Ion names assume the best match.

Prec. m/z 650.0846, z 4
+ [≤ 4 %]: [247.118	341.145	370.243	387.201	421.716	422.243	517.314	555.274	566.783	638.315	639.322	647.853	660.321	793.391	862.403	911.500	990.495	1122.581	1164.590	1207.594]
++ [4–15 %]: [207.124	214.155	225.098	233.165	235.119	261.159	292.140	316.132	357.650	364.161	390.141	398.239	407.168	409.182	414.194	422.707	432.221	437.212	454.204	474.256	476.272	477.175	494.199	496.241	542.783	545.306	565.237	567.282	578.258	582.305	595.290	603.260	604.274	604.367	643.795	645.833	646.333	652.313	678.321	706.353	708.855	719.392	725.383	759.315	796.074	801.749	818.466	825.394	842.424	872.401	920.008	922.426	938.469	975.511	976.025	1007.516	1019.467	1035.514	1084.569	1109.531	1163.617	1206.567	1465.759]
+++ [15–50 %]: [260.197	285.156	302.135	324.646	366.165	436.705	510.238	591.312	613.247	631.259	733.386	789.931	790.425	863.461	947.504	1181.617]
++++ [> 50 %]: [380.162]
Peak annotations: y2 +LK = 260.197, y4 +SE = 476.272, y5 +K = 604.367, y6 +D = 719.392, y7 +V = 818.466, y8 +E = 947.504, y8++ = 474.256, y9 +H = 1084.569, y9++ = 542.783, y10 +P = 1181.617, y10++ = 591.312, y11++ +L = 647.853, y13 +GN = 1465.759, y13++ = 733.386, y14++ +I = 789.931, y15++ +F = 863.461, y16++ +L = 920.008, y21+++ = 801.749, b2 +[Carbamidomethyl]-HP = 292.140, b3 +D = 407.168, b4 +S = 494.199, b5 +H = 631.259, b5++ = 316.132, b6 +Q = 759.315, b6++ = 380.162, b7 +L = 872.401, b7++ = 436.705, b8 +F = 1019.467, b8++ = 510.238, b9++ +I = 566.783, b10++ +G = 595.290, b11++ +N = 652.313, b12++ +L = 708.855, y10-NH3 = 1164.590, y10-H2O++ = 582.305, y17-NH3++ = 975.511, b5-H2O = 613.247, b11-NH3++ = 643.795, a5 = 603.260, internal PH-CO = 207.124, internal SH = 225.098, internal LF-CO = 233.165, internal PH = 235.119, internal LF = 261.159, internal IGN = 285.156, internal PHE = 364.161, internal IGNL = 398.239, internal FIGN = 432.221, internal PDSHQ = 565.237, internal PHEVD = 578.258, internal PDSHQL = 678.321, internal PHEVDK = 706.353
Peptide matches:
1. [Carbamidomethyl]-HPDSHQLFIGNLPHEVDKSELK	75%
2. H[Carbamidomethyl]PDSHQLFIGNLPHEVDKSELK	10%
3. HPD[Carbamidomethyl]SHQLFIGNLPHEVDKSELK	5%
Too few site-determining ions to place the modification firmly.

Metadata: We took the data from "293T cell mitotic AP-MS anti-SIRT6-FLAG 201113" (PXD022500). The origin of the sample is Homo sapiens. Sample details: strain: HEK293T; material: cells; treatment: paclitaxel (mitotic arrest); time: mitosis; medium: DMEM with 10% fetal bovine serum; extract: anti-FLAG immunoprecipitation, in-gel digest. For digestion, trypsin was used. These are HCD spectra acquired on Q Exactive HF.